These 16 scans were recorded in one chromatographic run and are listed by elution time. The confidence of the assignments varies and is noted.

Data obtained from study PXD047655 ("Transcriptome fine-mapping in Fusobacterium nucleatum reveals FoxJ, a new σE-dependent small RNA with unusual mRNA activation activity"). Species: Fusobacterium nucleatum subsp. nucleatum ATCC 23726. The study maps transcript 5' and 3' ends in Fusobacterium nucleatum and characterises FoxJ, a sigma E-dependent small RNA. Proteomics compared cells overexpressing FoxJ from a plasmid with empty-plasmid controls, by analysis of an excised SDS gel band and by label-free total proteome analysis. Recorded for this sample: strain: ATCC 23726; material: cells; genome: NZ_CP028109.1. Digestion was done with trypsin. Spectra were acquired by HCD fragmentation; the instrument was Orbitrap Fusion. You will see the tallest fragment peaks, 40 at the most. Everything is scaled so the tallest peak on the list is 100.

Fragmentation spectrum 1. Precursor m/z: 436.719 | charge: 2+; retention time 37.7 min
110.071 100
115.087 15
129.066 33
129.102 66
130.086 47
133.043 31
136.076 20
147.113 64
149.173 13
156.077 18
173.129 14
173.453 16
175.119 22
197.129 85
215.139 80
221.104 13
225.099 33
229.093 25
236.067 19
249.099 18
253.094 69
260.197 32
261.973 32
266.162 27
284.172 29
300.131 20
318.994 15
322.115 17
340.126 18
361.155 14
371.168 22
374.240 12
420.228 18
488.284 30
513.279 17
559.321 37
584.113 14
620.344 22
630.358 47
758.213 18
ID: DHSLC(+57.02)LK
Estimated confidence: 98%
What each peak is:
110.071 100 immonium H
115.087 15 n/a
129.066 33 n/a
129.102 66 y1-H2O
130.086 47 y1-NH3
133.043 31 immonium C(cam)
136.076 20 n/a
147.113 64 y1
149.173 13 n/a
156.077 18 n/a
173.129 14 n/a
173.453 16 n/a
175.119 22 n/a
197.129 85 n/a
215.139 80 n/a
221.104 13 n/a
225.099 33 a2
229.093 25 n/a
236.067 19 n/a
249.099 18 n/a
253.094 69 b2
260.197 32 y2
261.973 32 n/a
266.162 27 n/a
284.172 29 n/a
300.131 20 n/a
318.994 15 n/a
322.115 17 b3-H2O
340.126 18 b3
361.155 14 int. SLC(+57.02)
371.168 22 n/a
374.240 12 n/a
420.228 18 y3
488.284 30 n/a
513.279 17 n/a
559.321 37 n/a
584.113 14 n/a
620.344 22 y5
630.358 47 n/a
758.213 18 n/a

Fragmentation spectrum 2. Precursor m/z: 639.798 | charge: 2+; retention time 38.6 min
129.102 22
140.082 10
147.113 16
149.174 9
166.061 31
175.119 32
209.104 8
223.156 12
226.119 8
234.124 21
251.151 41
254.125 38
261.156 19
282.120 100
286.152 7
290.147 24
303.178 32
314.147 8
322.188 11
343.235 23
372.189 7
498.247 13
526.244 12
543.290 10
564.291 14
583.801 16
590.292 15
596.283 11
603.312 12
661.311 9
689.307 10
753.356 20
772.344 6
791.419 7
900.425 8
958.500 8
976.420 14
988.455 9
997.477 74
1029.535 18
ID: SH(+57.02)PFYTGEQR
Estimated confidence: 70%
What each peak is:
129.102 22 n/a
140.082 10 n/a
147.113 16 n/a
149.174 9 n/a
166.061 31 n/a
175.119 32 y1
209.104 8 n/a
223.156 12 n/a
226.119 8 n/a
234.124 21 n/a
251.151 41 n/a
254.125 38 a2
261.156 19 n/a
282.120 100 b2
286.152 7 y2-NH3
290.147 24 n/a
303.178 32 y2
314.147 8 n/a
322.188 11 n/a
343.235 23 n/a
372.189 7 n/a
498.247 13 a4
526.244 12 b4
543.290 10 n/a
564.291 14 n/a
583.801 16 n/a
590.292 15 y5
596.283 11 y9^2
603.312 12 n/a
661.311 9 a5
689.307 10 b5
753.356 20 y6
772.344 6 b6-H2O
791.419 7 n/a
900.425 8 y7
958.500 8 n/a
976.420 14 b8
988.455 9 n/a
997.477 74 y8
1029.535 18 n/a

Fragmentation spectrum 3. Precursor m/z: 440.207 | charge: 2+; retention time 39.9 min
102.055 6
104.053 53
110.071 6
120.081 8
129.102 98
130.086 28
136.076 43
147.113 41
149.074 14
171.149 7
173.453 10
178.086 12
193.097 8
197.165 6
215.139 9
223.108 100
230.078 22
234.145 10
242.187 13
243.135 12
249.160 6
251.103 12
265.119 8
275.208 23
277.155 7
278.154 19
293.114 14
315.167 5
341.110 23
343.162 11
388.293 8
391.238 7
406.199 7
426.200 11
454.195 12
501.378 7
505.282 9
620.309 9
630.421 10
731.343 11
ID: MQN(+0.98)NLMK
Estimated confidence: 95%
What each peak is:
102.055 6 n/a
104.053 53 immonium M
110.071 6 n/a
120.081 8 n/a
129.102 98 y1-H2O
130.086 28 y1-NH3
136.076 43 n/a
147.113 41 y1
149.074 14 n/a
171.149 7 n/a
173.453 10 n/a
178.086 12 n/a
193.097 8 n/a
197.165 6 n/a
215.139 9 n/a
223.108 100 n/a
230.078 22 n/a
234.145 10 n/a
242.187 13 n/a
243.135 12 n/a
249.160 6 n/a
251.103 12 n/a
265.119 8 n/a
275.208 23 n/a
277.155 7 n/a
278.154 19 y2
293.114 14 n/a
315.167 5 n/a
341.110 23 n/a
343.162 11 int. N(+0.98)NL
388.293 8 n/a
391.238 7 y3
406.199 7 n/a
426.200 11 n/a
454.195 12 n/a
501.378 7 n/a
505.282 9 y4
620.309 9 y5
630.421 10 n/a
731.343 11 y6-NH3

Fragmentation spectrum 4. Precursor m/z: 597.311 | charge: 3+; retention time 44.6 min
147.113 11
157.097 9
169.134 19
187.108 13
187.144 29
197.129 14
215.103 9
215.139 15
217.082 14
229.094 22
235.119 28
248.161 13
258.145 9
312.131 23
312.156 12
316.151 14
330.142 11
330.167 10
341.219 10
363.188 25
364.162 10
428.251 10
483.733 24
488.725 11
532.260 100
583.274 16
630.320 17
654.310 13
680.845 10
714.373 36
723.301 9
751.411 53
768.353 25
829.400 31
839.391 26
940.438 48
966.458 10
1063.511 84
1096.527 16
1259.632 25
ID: ITDVTPVPHN(+0.98)GC(+57.02)RPPK isolated at M+1
Estimated confidence: 55%
What each peak is:
147.113 11 y1
157.097 9 n/a
169.134 19 n/a
187.108 13 int. DV-CO
187.144 29 a2
197.129 14 b2-H2O
215.103 9 int. DV
215.139 15 b2
217.082 14 int. TD
229.094 22 n/a
235.119 28 int. PH
248.161 13 n/a
258.145 9 n/a
312.131 23 n/a
312.156 12 b3-H2O
316.151 14 int. TDV
330.142 11 n/a
330.167 10 b3
341.219 10 y3
363.188 25 n/a
364.162 10 n/a
428.251 10 n/a
483.733 24 y8^2
488.725 11 n/a
532.260 100 y9^2
583.274 16 n/a
630.320 17 y11^2
654.310 13 n/a
680.845 10 y12^2
714.373 36 y6
723.301 9 int. PHN(+0.98)GC(+57.02)R
751.411 53 n/a
768.353 25 n/a
829.400 31 y7
839.391 26 n/a
940.438 48 n/a
966.458 10 y8
1063.511 84 y9
1096.527 16 n/a
1259.632 25 y11

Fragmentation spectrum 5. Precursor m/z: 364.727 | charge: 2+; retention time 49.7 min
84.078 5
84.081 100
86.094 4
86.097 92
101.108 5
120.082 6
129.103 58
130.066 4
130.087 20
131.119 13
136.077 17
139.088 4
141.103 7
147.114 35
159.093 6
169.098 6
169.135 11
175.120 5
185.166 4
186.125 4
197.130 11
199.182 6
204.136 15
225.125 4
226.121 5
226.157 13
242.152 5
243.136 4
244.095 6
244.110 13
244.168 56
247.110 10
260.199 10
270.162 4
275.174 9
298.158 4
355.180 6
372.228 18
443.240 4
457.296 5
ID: KGGNKPK
Estimated confidence: 90%
What each peak is:
84.078 5 n/a
84.081 100 immonium K-NH3
86.094 4 n/a
86.097 92 n/a
101.108 5 a1
120.082 6 n/a
129.103 58 y1-H2O
130.066 4 n/a
130.087 20 y1-NH3
131.119 13 n/a
136.077 17 n/a
139.088 4 n/a
141.103 7 n/a
147.114 35 y1
159.093 6 n/a
169.098 6 b2-NH3
169.135 11 n/a
175.120 5 n/a
185.166 4 n/a
186.125 4 b2
197.130 11 n/a
199.182 6 n/a
204.136 15 n/a
225.125 4 n/a
226.121 5 b3-NH3
226.157 13 y2-H2O
242.152 5 n/a
243.136 4 n/a
244.095 6 n/a
244.110 13 n/a
244.168 56 y2
247.110 10 n/a
260.199 10 n/a
270.162 4 n/a
275.174 9 n/a
298.158 4 n/a
355.180 6 n/a
372.228 18 n/a
443.240 4 n/a
457.296 5 n/a

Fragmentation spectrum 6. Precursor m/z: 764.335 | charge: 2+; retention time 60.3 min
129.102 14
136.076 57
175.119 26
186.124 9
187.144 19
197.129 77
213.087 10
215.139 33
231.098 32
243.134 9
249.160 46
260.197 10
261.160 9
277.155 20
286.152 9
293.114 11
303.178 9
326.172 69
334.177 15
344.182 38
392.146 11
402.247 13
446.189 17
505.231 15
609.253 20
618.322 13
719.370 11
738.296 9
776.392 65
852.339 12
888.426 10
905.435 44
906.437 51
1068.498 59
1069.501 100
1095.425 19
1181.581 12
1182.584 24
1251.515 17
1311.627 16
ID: LYGVNENEYSN(-17.03)DK
Estimated confidence: 70%
What each peak is:
129.102 14 y1-H2O
136.076 57 immonium Y
175.119 26 n/a
186.124 9 n/a
187.144 19 n/a
197.129 77 n/a
213.087 10 n/a
215.139 33 n/a
231.098 32 n/a
243.134 9 n/a
249.160 46 a2
260.197 10 n/a
261.160 9 n/a
277.155 20 b2
286.152 9 n/a
293.114 11 n/a
303.178 9 n/a
326.172 69 n/a
334.177 15 b3
344.182 38 n/a
392.146 11 n/a
402.247 13 n/a
446.189 17 y4
505.231 15 n/a
609.253 20 y5
618.322 13 n/a
719.370 11 n/a
738.296 9 y6
776.392 65 n/a
852.339 12 y7
888.426 10 n/a
905.435 44 n/a
906.437 51 n/a
1068.498 59 n/a
1069.501 100 n/a
1095.425 19 y9
1181.581 12 n/a
1182.584 24 n/a
1251.515 17 y11
1311.627 16 n/a

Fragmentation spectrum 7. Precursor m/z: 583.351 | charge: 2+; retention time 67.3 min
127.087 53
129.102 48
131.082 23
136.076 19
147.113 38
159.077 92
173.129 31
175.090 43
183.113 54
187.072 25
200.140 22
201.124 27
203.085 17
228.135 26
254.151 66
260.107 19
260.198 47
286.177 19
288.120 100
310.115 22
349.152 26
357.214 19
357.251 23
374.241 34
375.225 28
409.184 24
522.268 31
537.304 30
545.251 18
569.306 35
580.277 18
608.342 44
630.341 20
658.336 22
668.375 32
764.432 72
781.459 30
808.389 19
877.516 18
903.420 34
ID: VTALLVGHN(+0.98)IK
Estimated confidence: 95%
What each peak is:
127.087 53 n/a
129.102 48 y1-H2O
131.082 23 n/a
136.076 19 n/a
147.113 38 y1
159.077 92 n/a
173.129 31 a2
175.090 43 n/a
183.113 54 b2-H2O
187.072 25 n/a
200.140 22 n/a
201.124 27 b2
203.085 17 n/a
228.135 26 n/a
254.151 66 b3-H2O
260.107 19 n/a
260.198 47 y2
286.177 19 int. TAL
288.120 100 n/a
310.115 22 int. GHN(+0.98)
349.152 26 n/a
357.214 19 y3-H2O
357.251 23 n/a
374.241 34 n/a
375.225 28 y3
409.184 24 int. VGHN(+0.98)
522.268 31 n/a
537.304 30 n/a
545.251 18 n/a
569.306 35 y5
580.277 18 n/a
608.342 44 n/a
630.341 20 n/a
658.336 22 n/a
668.375 32 y6
764.432 72 y7-NH3
781.459 30 y7
808.389 19 n/a
877.516 18 y8-NH3
903.420 34 n/a

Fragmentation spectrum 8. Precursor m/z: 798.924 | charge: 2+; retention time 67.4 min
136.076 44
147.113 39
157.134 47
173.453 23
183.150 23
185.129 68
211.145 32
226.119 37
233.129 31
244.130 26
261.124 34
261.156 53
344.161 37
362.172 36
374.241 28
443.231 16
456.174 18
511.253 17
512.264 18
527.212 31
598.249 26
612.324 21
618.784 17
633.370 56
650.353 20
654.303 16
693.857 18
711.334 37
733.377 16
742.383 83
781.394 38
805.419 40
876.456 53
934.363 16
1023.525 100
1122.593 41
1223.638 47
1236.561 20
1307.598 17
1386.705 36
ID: IPYTVFAGDK(+14.02)NTTR
Estimated confidence: 85%
What each peak is:
136.076 44 immonium Y
147.113 39 n/a
157.134 47 n/a
173.453 23 n/a
183.150 23 a2
185.129 68 n/a
211.145 32 b2
226.119 37 n/a
233.129 31 int. PY-CO
244.130 26 n/a
261.124 34 int. PY
261.156 53 n/a
344.161 37 int. PYT-H2O
362.172 36 int. PYT
374.241 28 n/a
443.231 16 n/a
456.174 18 n/a
511.253 17 int. YTVF
512.264 18 y9^2
527.212 31 n/a
598.249 26 n/a
612.324 21 y11^2
618.784 17 n/a
633.370 56 y5
650.353 20 n/a
654.303 16 n/a
693.857 18 y12^2
711.334 37 n/a
733.377 16 y13-H2O^2
742.383 83 y13^2
781.394 38 n/a
805.419 40 y7
876.456 53 y8
934.363 16 n/a
1023.525 100 y9
1122.593 41 y10
1223.638 47 y11
1236.561 20 n/a
1307.598 17 n/a
1386.705 36 y12

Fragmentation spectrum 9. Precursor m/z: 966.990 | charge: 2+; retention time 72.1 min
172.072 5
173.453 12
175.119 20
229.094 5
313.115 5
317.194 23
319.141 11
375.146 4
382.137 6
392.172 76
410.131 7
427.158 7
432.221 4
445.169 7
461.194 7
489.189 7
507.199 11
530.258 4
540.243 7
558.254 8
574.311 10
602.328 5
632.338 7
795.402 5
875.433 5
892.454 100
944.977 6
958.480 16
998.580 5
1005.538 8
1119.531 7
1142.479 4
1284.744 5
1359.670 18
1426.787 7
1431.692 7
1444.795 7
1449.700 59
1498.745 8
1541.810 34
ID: GNFVRPTLITNVNN(+0.98)GC(+57.02)R
Estimated confidence: 90%
What each peak is:
172.072 5 b2
173.453 12 n/a
175.119 20 y1
229.094 5 n/a
313.115 5 n/a
317.194 23 n/a
319.141 11 b3
375.146 4 y3-NH3
382.137 6 n/a
392.172 76 y3
410.131 7 n/a
427.158 7 n/a
432.221 4 n/a
445.169 7 n/a
461.194 7 n/a
489.189 7 y4-H2O
507.199 11 y4
530.258 4 n/a
540.243 7 n/a
558.254 8 n/a
574.311 10 b5
602.328 5 n/a
632.338 7 n/a
795.402 5 n/a
875.433 5 n/a
892.454 100 n/a
944.977 6 n/a
958.480 16 precursor-NH3^2
998.580 5 b9
1005.538 8 n/a
1119.531 7 n/a
1142.479 4 n/a
1284.744 5 n/a
1359.670 18 y12
1426.787 7 b13
1431.692 7 n/a
1444.795 7 n/a
1449.700 59 n/a
1498.745 8 y13-NH3
1541.810 34 b14

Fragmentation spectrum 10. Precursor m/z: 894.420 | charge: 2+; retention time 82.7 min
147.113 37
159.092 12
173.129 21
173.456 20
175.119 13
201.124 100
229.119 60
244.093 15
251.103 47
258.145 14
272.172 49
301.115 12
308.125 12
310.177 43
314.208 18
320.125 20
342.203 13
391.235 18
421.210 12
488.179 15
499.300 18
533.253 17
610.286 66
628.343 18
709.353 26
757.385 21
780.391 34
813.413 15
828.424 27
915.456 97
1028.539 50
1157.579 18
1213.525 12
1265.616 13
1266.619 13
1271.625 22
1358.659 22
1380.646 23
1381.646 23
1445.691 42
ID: DYKN(+0.98)GWEIAVGNEYK isolated at M+1
Estimated confidence: 80%
What each peak is:
147.113 37 y1
159.092 12 immonium W
173.129 21 n/a
173.456 20 n/a
175.119 13 n/a
201.124 100 n/a
229.119 60 n/a
244.093 15 n/a
251.103 47 a2
258.145 14 n/a
272.172 49 n/a
301.115 12 int. GNE
308.125 12 n/a
310.177 43 y2
314.208 18 n/a
320.125 20 n/a
342.203 13 n/a
391.235 18 n/a
421.210 12 y3-H2O
488.179 15 int. N(+0.98)GWE
499.300 18 n/a
533.253 17 n/a
610.286 66 y5
628.343 18 n/a
709.353 26 y6
757.385 21 n/a
780.391 34 y7
813.413 15 n/a
828.424 27 n/a
915.456 97 n/a
1028.539 50 n/a
1157.579 18 n/a
1213.525 12 n/a
1265.616 13 y11
1266.619 13 y11 13C
1271.625 22 n/a
1358.659 22 n/a
1380.646 23 y12
1381.646 23 y12 13C
1445.691 42 n/a

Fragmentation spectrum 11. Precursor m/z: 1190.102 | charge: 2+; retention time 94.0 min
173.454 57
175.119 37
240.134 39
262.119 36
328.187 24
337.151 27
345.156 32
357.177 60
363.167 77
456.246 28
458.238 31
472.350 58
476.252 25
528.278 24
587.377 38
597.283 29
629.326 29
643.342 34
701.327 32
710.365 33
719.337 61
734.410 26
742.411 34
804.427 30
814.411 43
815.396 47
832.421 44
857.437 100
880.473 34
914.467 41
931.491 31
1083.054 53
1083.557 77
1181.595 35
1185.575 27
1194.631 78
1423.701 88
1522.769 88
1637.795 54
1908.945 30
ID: unidentified

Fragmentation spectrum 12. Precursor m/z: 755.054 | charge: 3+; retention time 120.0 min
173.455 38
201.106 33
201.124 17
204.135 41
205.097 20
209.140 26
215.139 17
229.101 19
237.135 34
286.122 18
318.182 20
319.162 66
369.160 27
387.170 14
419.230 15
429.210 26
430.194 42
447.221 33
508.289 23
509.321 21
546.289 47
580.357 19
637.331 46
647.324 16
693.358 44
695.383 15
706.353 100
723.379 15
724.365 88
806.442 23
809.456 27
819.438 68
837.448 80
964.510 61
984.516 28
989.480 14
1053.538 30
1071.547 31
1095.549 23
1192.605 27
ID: HVGTLESIFSPMGTLFVQN(+0.98)GK
Estimated confidence: 99%
What each peak is:
173.455 38 n/a
201.106 33 int. PM-CO
201.124 17 int. SI
204.135 41 y2
205.097 20 n/a
209.140 26 a2
215.139 17 int. TL
229.101 19 int. PM
237.135 34 b2
286.122 18 int. PMG
318.182 20 n/a
319.162 66 y3
369.160 27 n/a
387.170 14 int. PMGT
419.230 15 b8^2
429.210 26 y4-H2O
430.194 42 y4-NH3
447.221 33 y4
508.289 23 b5
509.321 21 n/a
546.289 47 y5
580.357 19 n/a
637.331 46 b6
647.324 16 int. PMGTLF
693.358 44 y6
695.383 15 n/a
706.353 100 b7-H2O
723.379 15 n/a
724.365 88 b7
806.442 23 y7
809.456 27 a8
819.438 68 b8-H2O
837.448 80 b8
964.510 61 y9
984.516 28 b9
989.480 14 n/a
1053.538 30 b10-H2O
1071.547 31 b10
1095.549 23 y10
1192.605 27 y11

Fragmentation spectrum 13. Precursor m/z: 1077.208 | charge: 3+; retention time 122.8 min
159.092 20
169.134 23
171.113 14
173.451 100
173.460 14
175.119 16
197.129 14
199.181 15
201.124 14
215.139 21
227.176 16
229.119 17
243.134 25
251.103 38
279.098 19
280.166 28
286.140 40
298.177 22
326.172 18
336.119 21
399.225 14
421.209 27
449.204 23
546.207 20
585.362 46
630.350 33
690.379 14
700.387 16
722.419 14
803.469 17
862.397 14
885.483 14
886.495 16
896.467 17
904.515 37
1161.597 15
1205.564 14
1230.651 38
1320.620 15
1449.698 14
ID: LGDYILTPVTFSSIDSASSSYFNN(+0.98)NFIKK
Estimated confidence: 20%
Alternatives: LGDYILTPVTFSSIDSASSSYFN(+0.98)NNFIKK (confidence 15%); LGDYILTPVTFSSIDSASSSYFNNN(+0.98)FIKK (confidence 15%); LGDYILTPVTFSSIDSASSSYFNNNFIKK isolated at M+1 (confidence 5%)
What each peak is for the first candidate:
159.092 20 n/a
169.134 23 n/a
171.113 14 b2
173.451 100 n/a
173.460 14 n/a
175.119 16 n/a
197.129 14 n/a
199.181 15 n/a
201.124 14 n/a
215.139 21 n/a
227.176 16 n/a
229.119 17 n/a
243.134 25 n/a
251.103 38 n/a
279.098 19 n/a
280.166 28 n/a
286.140 40 b3
298.177 22 n/a
326.172 18 n/a
336.119 21 n/a
399.225 14 n/a
421.209 27 a4
449.204 23 b4
546.207 20 n/a
585.362 46 n/a
630.350 33 n/a
690.379 14 n/a
700.387 16 n/a
722.419 14 n/a
803.469 17 n/a
862.397 14 n/a
885.483 14 n/a
886.495 16 n/a
896.467 17 n/a
904.515 37 n/a
1161.597 15 n/a
1205.564 14 n/a
1230.651 38 n/a
1320.620 15 n/a
1449.698 14 y12

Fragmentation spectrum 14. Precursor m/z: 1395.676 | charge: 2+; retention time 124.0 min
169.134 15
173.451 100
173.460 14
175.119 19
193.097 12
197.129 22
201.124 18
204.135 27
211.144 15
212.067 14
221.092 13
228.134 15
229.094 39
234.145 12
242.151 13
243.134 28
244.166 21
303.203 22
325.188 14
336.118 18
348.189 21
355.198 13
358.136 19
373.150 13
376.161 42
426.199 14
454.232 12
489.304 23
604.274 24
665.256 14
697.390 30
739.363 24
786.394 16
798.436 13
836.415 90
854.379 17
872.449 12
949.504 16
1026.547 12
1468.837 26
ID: NNFLDINDFKDDMQDFSQLSVVGK isolated at M+1
Estimated confidence: 80%
What each peak is:
169.134 15 n/a
173.451 100 n/a
173.460 14 n/a
175.119 19 n/a
193.097 12 n/a
197.129 22 n/a
201.124 18 n/a
204.135 27 y2
211.144 15 n/a
212.067 14 b2-NH3
221.092 13 n/a
228.134 15 n/a
229.094 39 b2
234.145 12 n/a
242.151 13 n/a
243.134 28 n/a
244.166 21 n/a
303.203 22 y3
325.188 14 n/a
336.118 18 n/a
348.189 21 n/a
355.198 13 n/a
358.136 19 n/a
373.150 13 n/a
376.161 42 b3
426.199 14 n/a
454.232 12 n/a
489.304 23 y5
604.274 24 b5
665.256 14 n/a
697.390 30 n/a
739.363 24 n/a
786.394 16 n/a
798.436 13 n/a
836.415 90 n/a
854.379 17 n/a
872.449 12 n/a
949.504 16 n/a
1026.547 12 n/a
1468.837 26 n/a

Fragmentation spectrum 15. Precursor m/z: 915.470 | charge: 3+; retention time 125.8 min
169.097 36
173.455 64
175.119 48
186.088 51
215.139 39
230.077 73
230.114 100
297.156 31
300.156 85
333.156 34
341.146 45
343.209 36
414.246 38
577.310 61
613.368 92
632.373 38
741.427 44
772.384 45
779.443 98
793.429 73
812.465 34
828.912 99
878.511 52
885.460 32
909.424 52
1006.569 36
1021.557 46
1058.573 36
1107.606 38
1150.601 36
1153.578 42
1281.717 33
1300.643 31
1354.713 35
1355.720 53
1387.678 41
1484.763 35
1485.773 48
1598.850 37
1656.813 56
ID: FMNWDRPILTDSGGFQVFSLGSLR isolated at M+1
Estimated confidence: 85%
What each peak is:
169.097 36 n/a
173.455 64 n/a
175.119 48 y1
186.088 51 n/a
215.139 39 n/a
230.077 73 n/a
230.114 100 n/a
297.156 31 n/a
300.156 85 n/a
333.156 34 n/a
341.146 45 n/a
343.209 36 n/a
414.246 38 y4-H2O
577.310 61 n/a
613.368 92 n/a
632.373 38 y6
741.427 44 n/a
772.384 45 n/a
779.443 98 y7
793.429 73 n/a
812.465 34 n/a
828.912 99 n/a
878.511 52 y8
885.460 32 n/a
909.424 52 n/a
1006.569 36 y9
1021.557 46 n/a
1058.573 36 n/a
1107.606 38 n/a
1150.601 36 n/a
1153.578 42 n/a
1281.717 33 n/a
1300.643 31 n/a
1354.713 35 y13
1355.720 53 y13 13C
1387.678 41 n/a
1484.763 35 n/a
1485.773 48 n/a
1598.850 37 n/a
1656.813 56 n/a

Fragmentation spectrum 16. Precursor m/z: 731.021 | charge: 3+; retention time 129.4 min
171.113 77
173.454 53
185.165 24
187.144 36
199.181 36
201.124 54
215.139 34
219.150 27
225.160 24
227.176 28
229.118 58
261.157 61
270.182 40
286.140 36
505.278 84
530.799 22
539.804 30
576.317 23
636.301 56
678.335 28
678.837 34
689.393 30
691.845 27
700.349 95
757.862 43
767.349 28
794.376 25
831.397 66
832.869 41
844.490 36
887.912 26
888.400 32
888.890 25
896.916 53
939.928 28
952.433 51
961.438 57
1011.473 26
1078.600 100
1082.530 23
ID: GLVEMFDSSVGAGTILAPFGGK + a calcium ion in place of two protons (+37.947 Da) (site open)
Estimated confidence: 40%
What each peak is:
171.113 77 b2
173.454 53 n/a
185.165 24 n/a
187.144 36 n/a
199.181 36 n/a
201.124 54 n/a
215.139 34 n/a
219.150 27 n/a
225.160 24 n/a
227.176 28 n/a
229.118 58 n/a
261.157 61 y3
270.182 40 b3
286.140 36 n/a
505.278 84 y5
530.799 22 n/a
539.804 30 n/a
576.317 23 y6
636.301 56 n/a
678.335 28 n/a
678.837 34 n/a
689.393 30 y7
691.845 27 n/a
700.349 95 n/a
757.862 43 y16^2
767.349 28 n/a
794.376 25 n/a
831.397 66 y17^2
832.869 41 n/a
844.490 36 n/a
887.912 26 y18-H2O^2
888.400 32 y18-NH3^2
888.890 25 n/a
896.916 53 y18^2
939.928 28 n/a
952.433 51 y19-H2O^2
961.438 57 y19^2
1011.473 26 n/a
1078.600 100 n/a
1082.530 23 n/a